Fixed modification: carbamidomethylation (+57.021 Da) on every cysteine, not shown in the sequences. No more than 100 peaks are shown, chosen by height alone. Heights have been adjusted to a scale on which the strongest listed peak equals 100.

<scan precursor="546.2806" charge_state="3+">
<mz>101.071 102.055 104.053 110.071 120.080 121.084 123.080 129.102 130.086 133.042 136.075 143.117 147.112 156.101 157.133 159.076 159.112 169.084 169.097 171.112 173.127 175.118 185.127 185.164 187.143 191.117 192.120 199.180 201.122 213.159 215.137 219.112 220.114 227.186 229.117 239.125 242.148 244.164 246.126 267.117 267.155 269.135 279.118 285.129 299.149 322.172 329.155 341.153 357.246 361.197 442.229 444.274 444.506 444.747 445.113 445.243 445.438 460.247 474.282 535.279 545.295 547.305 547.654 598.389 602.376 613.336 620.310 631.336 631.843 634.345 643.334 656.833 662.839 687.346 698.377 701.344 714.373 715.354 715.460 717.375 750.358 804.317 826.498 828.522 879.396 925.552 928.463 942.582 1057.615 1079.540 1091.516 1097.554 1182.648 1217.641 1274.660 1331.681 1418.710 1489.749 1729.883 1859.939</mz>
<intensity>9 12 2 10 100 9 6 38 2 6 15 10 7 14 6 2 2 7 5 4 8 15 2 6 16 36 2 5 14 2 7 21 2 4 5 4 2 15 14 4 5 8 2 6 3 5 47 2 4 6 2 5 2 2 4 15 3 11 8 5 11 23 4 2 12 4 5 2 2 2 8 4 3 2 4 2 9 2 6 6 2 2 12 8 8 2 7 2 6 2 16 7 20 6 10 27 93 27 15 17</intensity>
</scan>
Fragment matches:
- 120.08: immonium F
- 121.08: immonium F iso1
- 133.04: immonium C(cam)
- 175.12: y1
- 191.12: a2
- 192.12: a2 iso1
- 219.11: b2
- 220.11: b2 iso1
- 361.20: y2
- 474.28: y3
- 602.38: y4
- 701.34: y12-17^2
- 715.46: y5
- 925.55: y7-17
- 942.58: y7
- 1057.62: y8
- 1217.64: y9
- 1274.66: y10
- 1331.68: y11
- 1418.71: y12
- 1489.75: y13
Peptide: FASGGCDNLIKLWR 0.99
Modifications: only the fixed ones | Chemical formula: C73H113N21O20S | Calculated monoisotopic mass: 1635.8191 Da | Error: +0.5 ppm | Matched intensity: 40% | Source protein: Protein SEC13 homolog (Sec13, Q9D1M0) | Location: 182-195 | Taxon: Mus musculus | Order not shown by the fragments: N8-L9

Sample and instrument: The study covers Homo sapiens and Mus musculus. The sample: method: HCD, Orbitrap MS/MS peak list (MaxQuant). Peptides were produced with trypsin as the protease. Fragment peaks have been charge-reduced to 1+ wherever their charge could be determined.